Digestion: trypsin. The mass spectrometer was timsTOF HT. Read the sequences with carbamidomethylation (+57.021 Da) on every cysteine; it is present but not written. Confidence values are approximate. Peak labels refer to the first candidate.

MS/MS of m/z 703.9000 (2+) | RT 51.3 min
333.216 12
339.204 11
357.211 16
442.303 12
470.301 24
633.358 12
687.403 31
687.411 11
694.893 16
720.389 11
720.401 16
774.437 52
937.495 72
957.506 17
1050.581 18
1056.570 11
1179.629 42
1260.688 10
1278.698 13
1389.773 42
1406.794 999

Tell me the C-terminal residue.
That is lysine (K).

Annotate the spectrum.
333.22 y3 +VSK, 687.40 y7, 774.44 y8 +S, 937.50 y9 +Y, 1050.58 y10 +I, 1179.63 y11 +E, 1278.70 y12 +V, 357.21 b3 +KVE, 470.30 b4 +I, 633.36 b5 +Y, 720.39 b6 +S, 1260.69 b12, 339.20 b3-H2O, 957.51 b9-H2O, 1056.57 b10-H2O, 442.30 a4, 694.89 parent-H2O^2, 1406.79 parent

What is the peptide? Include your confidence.
KVEIYSPASVVSK (99%)

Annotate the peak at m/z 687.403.
For m/z 687.403, the assignment is y7: the last 7 residues (PASVVSK), charge 1+.

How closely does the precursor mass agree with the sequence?
The computed m/z is 703.8981; the error is therefore +2.7 ppm.

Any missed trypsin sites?
After K1; 1 in total.